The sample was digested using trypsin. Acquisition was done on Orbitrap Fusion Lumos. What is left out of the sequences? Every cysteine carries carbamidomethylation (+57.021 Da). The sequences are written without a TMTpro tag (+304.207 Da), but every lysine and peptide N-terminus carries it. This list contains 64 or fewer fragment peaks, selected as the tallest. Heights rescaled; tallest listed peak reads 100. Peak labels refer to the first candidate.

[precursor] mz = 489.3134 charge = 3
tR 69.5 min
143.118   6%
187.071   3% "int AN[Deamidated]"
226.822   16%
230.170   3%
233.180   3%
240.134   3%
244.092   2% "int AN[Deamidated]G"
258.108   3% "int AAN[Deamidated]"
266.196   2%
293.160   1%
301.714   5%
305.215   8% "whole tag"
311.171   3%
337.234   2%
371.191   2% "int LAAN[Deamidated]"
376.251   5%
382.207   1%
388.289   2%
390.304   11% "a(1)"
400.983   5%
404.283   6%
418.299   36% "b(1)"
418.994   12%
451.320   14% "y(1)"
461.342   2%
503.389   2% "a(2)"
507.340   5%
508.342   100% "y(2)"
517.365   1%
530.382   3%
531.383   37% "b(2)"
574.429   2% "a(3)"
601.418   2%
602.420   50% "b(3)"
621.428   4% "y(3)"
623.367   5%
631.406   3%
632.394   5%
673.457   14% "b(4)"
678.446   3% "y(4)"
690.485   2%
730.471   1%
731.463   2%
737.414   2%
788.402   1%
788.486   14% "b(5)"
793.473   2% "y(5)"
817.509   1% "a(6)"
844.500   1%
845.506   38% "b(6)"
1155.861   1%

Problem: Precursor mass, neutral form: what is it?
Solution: Mass (neutral) 1464.918 Da, computed as (m/z − 1.00728) × 3.

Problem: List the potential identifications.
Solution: ILAAN[Deamidated]GIGK [confident]

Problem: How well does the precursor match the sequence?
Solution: The m/z calculates to 489.3126, so the error is +1.5 ppm.